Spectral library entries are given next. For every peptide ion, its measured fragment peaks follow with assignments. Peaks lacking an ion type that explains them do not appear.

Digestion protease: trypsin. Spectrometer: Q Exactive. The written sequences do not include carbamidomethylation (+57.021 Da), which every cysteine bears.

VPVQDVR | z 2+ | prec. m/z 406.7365
112.0876 = 3 [imm(R-NH3)]
158.0928 = 9 [y1-NH3]
169.1339 = 55 [a2]
175.1194 = 22 [y1]
197.1290 = 21 [b2]
228.1351 = 1 [VQ internal]
244.0941 = 3 [QD internal]
257.1617 = 5 [y2-NH3]
274.1880 = 100 [y2]
325.1877 = 4 [PVQ internal]
343.1617 = 4 [VQD internal]
389.2151 = 5 [y3]
440.2152 = 10 [PVQD internal]
499.2653 = 1 [y4-H2O]
500.2508 = 7 [y4-NH3]
517.2747 = 49 [y4]
616.3445 = 49 [y5]
713.3939 = 36 [y6]
Posterior probability: 99%

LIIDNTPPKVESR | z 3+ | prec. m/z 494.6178
102.0556 = 17 [imm(E)]
112.0876 = 8 [imm(R-NH3)]
158.0922 = 9 [y1-NH3]
175.1194 = 45 [y1]
199.1810 = 66 [a2]
227.1763 = 9 [b2]
262.1516 = 19 [y2]
358.2086 = 4 [y6 2+]
490.2633 = 5 [y4]
505.2727 = 4 [y9-H2O 2+]
715.4102 = 33 [y6]
812.4656 = 100 [y7]
Posterior probability: 99%

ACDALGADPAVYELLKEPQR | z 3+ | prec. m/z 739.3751
101.0717 = 4 [imm(Q)]
129.0665 = 6 [GA internal]
133.0435 = 8 [imm(C(cam))]
136.0760 = 16 [imm(Y)]
141.1025 = 11 [PA-CO internal]
157.1337 = 6 [AL-CO internal]
169.0974 = 31 [PA internal]
171.1133 = 6 [LG internal]
175.1194 = 15 [y1]
185.1286 = 6 [AL internal]
187.0716 = 9 [DA internal]
204.0810 = 12 [a2]
213.0876 = 7 [DP internal]
226.1207 = 4 [PQ internal]
232.0756 = 23 [b2]
242.1511 = 6 [ALG internal]
244.0932 = 6 [GAD internal]
268.1665 = 19 [PAV internal]
276.0653 = 20 [CD internal]
284.1247 = 17 [ADP internal]
293.1144 = 5 [YE internal]
300.1589 = 8 [DAL internal]
341.1459 = 4 [GADP internal]
347.1026 = 75 [b3]
357.1786 = 10 [DALG internal]
383.1994 = 9 [y3-NH3]
390.1448 = 6 [a4]
400.2314 = 45 [y3]
406.1976 = 5 [YEL internal]
418.1404 = 13 [b4]
529.2753 = 20 [y4]
560.2715 = 7 [PAVYE internal]
657.3693 = 27 [y5]
673.3621 = 5 [PAVYEL internal]
770.4556 = 26 [y6]
779.4135 = 4 [y13 2+]
883.5413 = 25 [y7]
1012.5839 = 28 [y8]
1175.6393 = 100 [y9]
1274.7087 = 28 [y10]
1345.7555 = 7 [y11]
1442.8103 = 66 [y12]
1685.8802 = 5 [y15]
Posterior probability: 99%